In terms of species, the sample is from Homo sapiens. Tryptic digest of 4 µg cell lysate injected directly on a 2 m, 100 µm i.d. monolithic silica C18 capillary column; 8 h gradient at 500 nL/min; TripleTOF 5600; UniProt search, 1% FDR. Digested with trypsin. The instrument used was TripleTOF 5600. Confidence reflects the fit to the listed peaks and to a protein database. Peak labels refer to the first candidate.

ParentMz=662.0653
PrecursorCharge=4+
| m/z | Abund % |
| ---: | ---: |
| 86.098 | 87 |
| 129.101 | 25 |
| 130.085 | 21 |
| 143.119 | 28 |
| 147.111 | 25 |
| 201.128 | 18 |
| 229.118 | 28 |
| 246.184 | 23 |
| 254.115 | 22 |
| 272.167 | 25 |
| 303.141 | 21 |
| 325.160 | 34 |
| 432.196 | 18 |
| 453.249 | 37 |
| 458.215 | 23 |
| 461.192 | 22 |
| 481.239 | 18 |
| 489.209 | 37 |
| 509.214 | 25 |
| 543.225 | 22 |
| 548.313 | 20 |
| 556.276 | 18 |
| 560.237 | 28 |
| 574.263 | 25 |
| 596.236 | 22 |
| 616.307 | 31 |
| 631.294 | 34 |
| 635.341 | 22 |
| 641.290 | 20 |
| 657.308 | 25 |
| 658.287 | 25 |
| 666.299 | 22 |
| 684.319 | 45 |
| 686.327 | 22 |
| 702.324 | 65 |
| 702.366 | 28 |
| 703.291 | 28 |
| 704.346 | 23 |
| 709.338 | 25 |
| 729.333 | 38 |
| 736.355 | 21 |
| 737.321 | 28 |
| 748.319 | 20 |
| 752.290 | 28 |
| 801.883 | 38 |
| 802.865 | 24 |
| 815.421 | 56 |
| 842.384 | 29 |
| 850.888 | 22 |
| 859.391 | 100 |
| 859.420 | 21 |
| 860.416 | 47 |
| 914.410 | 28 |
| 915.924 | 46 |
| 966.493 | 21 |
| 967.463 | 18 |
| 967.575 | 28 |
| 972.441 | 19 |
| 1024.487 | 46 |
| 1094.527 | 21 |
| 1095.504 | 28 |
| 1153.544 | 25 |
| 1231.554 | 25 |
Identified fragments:
y1 +K: 147.111
y2 +V: 246.184
y5 +SSQ: 548.313
y6 +S: 635.341
y9 +TET: 966.493
y10 +Q: 1094.527
y11^2 +H: 616.307
y13^2 +DA: 709.338
y15^2 +AN: 801.883
y16^2 +D: 859.391
y17^2 +L: 915.924
b4: 489.209
b6 +AA: 631.294
b7 +A: 702.324
b8 +I: 815.421
y1-17: 130.085
y16-17^2: 850.888
b5-17: 543.225
b7-18: 684.319
imm. L/I: 86.098
Sequences that fit:
* C(cam)SLQAAAILDANDAHQTETSSSQVK | secure, 99%
Modified residues: carbamidomethylation on C1; Elemental formula: C107H177N33O43S; Calculated monoisotopic mass: 2644.2399 Da; Error: -2.9 ppm; Backbone bonds with an ion: 14 of 24; From protein: Signal recognition particle subunit SRP68 (SRP68, Q9UHB9); Order not fixed by the main ion series: C1-Q4, A11-N12, D13-A14, T17-T19, S21-Q23